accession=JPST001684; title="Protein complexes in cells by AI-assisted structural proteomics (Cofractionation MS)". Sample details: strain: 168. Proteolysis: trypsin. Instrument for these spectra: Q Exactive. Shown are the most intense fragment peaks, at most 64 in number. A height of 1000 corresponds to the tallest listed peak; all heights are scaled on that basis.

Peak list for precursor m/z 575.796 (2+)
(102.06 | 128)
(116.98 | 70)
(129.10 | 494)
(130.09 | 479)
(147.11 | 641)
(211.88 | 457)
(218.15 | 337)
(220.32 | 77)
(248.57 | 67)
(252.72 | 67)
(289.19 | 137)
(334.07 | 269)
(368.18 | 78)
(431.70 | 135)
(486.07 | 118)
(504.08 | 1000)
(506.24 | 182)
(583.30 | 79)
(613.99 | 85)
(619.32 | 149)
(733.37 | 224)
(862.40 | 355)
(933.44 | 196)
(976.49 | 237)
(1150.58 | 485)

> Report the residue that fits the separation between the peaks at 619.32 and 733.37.
Gap of 114.05 observed, consistent with residue mass 114.04 for asparagine (N).

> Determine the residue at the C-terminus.
Lysine [K].

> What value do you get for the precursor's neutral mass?
Evaluating 2 × (m/z − 1.00728) gives 1149.577 Da.

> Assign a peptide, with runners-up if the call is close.
1) RFSDINEAAK: 99%

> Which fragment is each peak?
y1 147.11, y2 218.15, y3 289.19, b4 506.24, b5 619.32, b6 733.37, b7 862.40, b8 933.44, y1-H2O 129.10, y1-NH3 130.09, precursor 1150.58, imm. E 102.06

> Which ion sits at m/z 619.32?
The peak at m/z 619.32 is the ion b5, which here means the first 5 residues (RFSDI), charge 1+.

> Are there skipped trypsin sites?
Uncut after R1; total 1.

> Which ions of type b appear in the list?
b4, b5, b6, b7 and b8.

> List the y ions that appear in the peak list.
y1, y2 and y3.